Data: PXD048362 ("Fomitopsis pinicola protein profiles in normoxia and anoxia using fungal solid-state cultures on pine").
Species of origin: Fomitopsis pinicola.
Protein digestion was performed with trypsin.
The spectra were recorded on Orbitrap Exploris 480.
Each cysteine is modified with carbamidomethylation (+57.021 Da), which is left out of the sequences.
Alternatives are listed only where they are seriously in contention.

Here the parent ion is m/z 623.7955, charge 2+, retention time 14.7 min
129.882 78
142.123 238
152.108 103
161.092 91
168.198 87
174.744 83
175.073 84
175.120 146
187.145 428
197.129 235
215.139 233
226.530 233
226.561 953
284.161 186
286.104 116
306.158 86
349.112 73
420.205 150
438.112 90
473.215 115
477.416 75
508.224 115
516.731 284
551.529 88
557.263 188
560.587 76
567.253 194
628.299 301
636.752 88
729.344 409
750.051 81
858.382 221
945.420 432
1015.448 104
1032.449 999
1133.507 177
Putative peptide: LTSSETAHNMR, 0.99
Elemental formula: C49H83N17O19S; Monoisotopic mass: 1245.5772 Da; Error: -0.6 ppm; Bond coverage: 10 of 10; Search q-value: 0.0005; Order not shown by the fragments: none
Identified fragments:
175.120  y1
306.158  y2
420.205  y3
557.263  y4
628.299  y5
729.344  y6
858.382  y7
945.420  y8
473.215  y8^2
1032.449  y9
516.731  y9^2
1133.507  y10
567.253  y10^2
215.139  b2
508.224  y9-NH3^2
197.129  b2-H2O
284.161  b3-H2O
187.145  a2
175.073  internal-SS